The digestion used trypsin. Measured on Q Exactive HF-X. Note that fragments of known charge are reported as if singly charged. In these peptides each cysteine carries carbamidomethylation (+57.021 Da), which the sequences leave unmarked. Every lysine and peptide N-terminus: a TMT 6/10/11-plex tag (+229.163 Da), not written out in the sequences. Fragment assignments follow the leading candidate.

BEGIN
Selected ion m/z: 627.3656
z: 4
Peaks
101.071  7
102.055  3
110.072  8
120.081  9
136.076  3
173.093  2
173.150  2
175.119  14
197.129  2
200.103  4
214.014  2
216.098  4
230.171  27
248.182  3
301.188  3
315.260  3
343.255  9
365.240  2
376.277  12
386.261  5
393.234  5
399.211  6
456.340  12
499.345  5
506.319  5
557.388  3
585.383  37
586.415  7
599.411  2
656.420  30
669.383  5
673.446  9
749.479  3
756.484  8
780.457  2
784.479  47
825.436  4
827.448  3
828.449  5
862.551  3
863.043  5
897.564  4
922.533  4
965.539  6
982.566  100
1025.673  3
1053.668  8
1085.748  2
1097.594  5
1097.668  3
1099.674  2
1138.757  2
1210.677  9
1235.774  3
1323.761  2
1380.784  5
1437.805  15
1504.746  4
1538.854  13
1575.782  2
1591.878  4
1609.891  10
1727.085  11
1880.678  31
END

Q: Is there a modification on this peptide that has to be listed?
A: No, nothing to report.

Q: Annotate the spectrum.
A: 175.119 -> y(1) | 399.211 -> y(3) | 982.566 -> y(6) | 1097.594 -> y(7) | 1210.677 -> y(8) | 1323.761 -> y(9) | 1380.784 -> y(10) | 1437.805 -> y(11) | 1538.854 -> y(12) | 1609.891 -> y(13) | 343.255 -> b(1) | 456.340 -> b(2) | 585.383 -> b(3) | 656.420 -> b(4) | 784.479 -> b(5) | 897.564 -> b(6) | 965.539 -> y(6)-NH3 | 1591.878 -> y(13)-H2O | 315.260 -> a(1) | 557.388 -> a(3) | 756.484 -> a(5) | 173.093 -> internal-AT | 200.103 -> internal-AQ | 216.098 -> internal-TGG | 101.071 -> immonium Q | 102.055 -> immonium E | 110.072 -> immonium H | 230.171 -> whole tag

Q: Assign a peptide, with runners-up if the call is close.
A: LLEAQIATGGIIDPKESHR
Confidence in the match: 99%

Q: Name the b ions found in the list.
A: b1, b2, b3, b4, b5 and b6.

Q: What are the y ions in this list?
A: y1, y3, y6, y7, y8, y9, y10, y11, y12 and y13.

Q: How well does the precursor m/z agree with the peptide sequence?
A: The m/z calculates to 627.3653, so the error is +0.5 ppm.

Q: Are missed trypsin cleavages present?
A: Missed cleavages: 1; C-terminal to K15.